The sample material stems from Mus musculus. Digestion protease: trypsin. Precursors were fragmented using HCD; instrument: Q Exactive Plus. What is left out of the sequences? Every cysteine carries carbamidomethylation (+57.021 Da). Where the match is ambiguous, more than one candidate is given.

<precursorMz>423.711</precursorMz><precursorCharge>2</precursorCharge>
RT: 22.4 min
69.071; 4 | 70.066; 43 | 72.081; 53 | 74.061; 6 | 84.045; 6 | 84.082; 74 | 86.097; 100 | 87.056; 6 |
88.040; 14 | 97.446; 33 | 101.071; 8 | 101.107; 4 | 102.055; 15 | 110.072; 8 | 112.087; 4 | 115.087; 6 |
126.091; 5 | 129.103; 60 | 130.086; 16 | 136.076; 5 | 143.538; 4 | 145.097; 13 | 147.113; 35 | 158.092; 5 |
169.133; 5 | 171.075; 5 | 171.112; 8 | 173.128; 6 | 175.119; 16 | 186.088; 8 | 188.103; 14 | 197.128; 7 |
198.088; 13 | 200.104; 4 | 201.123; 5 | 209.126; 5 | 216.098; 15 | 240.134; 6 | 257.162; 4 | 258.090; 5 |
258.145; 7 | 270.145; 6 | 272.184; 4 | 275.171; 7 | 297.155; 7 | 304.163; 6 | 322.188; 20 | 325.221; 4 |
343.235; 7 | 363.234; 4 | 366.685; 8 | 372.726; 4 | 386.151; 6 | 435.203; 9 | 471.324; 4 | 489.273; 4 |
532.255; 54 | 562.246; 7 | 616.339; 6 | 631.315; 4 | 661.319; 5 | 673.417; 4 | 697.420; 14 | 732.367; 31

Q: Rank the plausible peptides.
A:
1. NTVPCQK, secure

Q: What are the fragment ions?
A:
  147.11 y_1
  275.17 y_2
  435.20 y_3
  532.26 y_4
  631.32 y_5
  732.37 y_6
  366.69 y_6(2+)
  216.10 b_2
  129.10 y_1-H2O
  130.09 y_1-NH3
  257.16 y_2-H2O
  258.15 y_2-NH3
  198.09 b_2-H2O
  297.16 b_3-H2O
  87.06 a_1
  188.10 a_2
  386.15 internal PCQ
  70.07 immonium P
  72.08 immonium V
  74.06 immonium T
  84.05 immonium Q-NH3
  84.08 immonium K-NH3
  101.07 immonium Q
  101.11 immonium K

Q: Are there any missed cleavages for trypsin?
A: There are none.

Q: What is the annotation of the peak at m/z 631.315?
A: The ion observed at m/z 631.315 is y_5. It represents the last 5 residues (VPCQK), charge 1+.

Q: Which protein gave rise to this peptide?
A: Glutamate receptor ionotropic, NMDA 2B (Grin2b, Q01097), residues 432 to 438.